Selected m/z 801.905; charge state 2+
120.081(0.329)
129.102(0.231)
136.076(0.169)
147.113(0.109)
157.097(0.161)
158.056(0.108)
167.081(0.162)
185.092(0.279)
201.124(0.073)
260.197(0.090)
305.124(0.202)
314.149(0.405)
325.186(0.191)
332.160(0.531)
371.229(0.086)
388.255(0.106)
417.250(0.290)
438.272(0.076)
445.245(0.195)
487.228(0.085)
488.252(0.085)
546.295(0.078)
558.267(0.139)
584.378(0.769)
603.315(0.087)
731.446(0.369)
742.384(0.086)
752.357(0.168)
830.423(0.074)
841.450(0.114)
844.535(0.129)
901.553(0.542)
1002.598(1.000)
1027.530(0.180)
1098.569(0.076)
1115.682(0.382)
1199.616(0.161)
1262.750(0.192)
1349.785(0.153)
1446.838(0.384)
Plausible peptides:
* [Carbamyl]-NFVTAWVINNPER (85%)
Modified residues: carbamylation on the N-terminus
Elemental formula: C72H107N21O21
Calculated monoisotopic mass: 1601.7950 Da
Share of listed intensity explained: 16%
Bonds covered: 7 of 12
Protein's organism: Nematostella vectensis
Order taken from the database: I8-R13
Interpreted peaks: immonium F = 120.081; b1+ = 158.056; b2+ = 305.124; b4-H2O+ = 487.228; b5-H2O+ = 558.267; y6+ = 742.384; y7+ = 841.450; y8+ = 1027.530; y9+ = 1098.569; y10+ = 1199.616

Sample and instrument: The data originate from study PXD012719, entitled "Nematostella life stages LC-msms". The sample under study is from Nematostella vectensis. The protease used was trypsin. Note that the instrument was Q Exactive. Where isotope peaks gave a fragment's charge, it was converted to its singly charged m/z.